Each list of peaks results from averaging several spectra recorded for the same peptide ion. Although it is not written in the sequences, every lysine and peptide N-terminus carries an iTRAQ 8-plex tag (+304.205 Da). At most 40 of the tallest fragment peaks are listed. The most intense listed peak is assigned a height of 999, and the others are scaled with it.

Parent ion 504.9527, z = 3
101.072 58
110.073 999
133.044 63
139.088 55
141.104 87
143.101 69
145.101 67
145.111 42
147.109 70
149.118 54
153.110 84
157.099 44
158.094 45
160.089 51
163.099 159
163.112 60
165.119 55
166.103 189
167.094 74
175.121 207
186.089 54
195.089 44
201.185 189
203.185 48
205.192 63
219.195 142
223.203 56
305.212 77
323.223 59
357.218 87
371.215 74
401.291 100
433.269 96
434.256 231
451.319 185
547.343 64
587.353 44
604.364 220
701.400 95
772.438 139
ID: EIGHANADIIR (99%)
Modifications: only the fixed ones
Theoretical neutral mass: 1511.8363 Da
Taxon: Escherichia coli
Ion assignments:
  175.121 y1
  401.291 y3
  587.353 y5
  701.400 y6
  772.438 y7
  434.256 b1
  547.343 b2
  604.364 b3
  371.215 b4++
  158.094 y1-NH3
  167.094 int. GH-CO
  186.089 int. AN
  195.089 int. GH
  110.073 imm. H
  305.212 intact tag

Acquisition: Species: Escherichia coli. MS2 fragmentation method: HCD.